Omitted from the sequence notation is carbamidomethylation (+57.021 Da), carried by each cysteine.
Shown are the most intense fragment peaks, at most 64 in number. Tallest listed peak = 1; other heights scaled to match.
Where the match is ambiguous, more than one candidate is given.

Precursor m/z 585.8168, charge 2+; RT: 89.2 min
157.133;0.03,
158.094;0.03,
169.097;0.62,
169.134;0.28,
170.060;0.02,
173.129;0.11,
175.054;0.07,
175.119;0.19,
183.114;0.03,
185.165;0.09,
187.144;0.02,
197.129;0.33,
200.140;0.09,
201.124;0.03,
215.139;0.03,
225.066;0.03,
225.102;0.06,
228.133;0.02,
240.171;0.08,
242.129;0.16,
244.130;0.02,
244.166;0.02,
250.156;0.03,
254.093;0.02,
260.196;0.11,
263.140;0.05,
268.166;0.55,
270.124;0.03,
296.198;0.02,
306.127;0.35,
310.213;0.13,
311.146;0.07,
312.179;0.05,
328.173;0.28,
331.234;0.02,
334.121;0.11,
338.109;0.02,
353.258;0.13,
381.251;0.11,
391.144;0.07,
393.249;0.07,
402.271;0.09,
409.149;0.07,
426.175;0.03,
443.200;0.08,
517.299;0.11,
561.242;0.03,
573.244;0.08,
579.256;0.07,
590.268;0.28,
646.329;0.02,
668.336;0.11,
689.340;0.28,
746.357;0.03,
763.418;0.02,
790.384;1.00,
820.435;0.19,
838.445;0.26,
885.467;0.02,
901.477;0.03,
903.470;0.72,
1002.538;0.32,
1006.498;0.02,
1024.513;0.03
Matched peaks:
m/z 790.38: y6+
m/z 903.47: y7+
m/z 169.10: b2+
m/z 268.17: b3+
m/z 197.13: internal-PV
m/z 1002.54: y8+
m/z 328.17: y2+
m/z 169.13: internal-PV-CO
m/z 590.27: y4+
m/z 689.34: y5+
m/z 175.12: y1+
m/z 353.26: a4+
m/z 310.21: internal-PVI
m/z 381.25: b4+
m/z 173.13: internal-TV-CO
m/z 240.17: a3+
m/z 573.24: y4-NH3+
m/z 443.20: y3+
m/z 311.15: y2-NH3+
m/z 250.16: b3-H2O+
m/z 426.18: y3-NH3+
m/z 215.14: internal-IT
m/z 201.12: internal-TV
m/z 158.09: y1-NH3+
m/z 183.11: internal-TV-H2O
m/z 885.47: y7-H2O+
m/z 187.14: internal-IT-CO
Possible identities:
1. APVITVFDH[Oxidation]R (0.75)
Observed mass: 1169.619 Da

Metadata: Digestion protease: trypsin. The instrument was Q Exactive.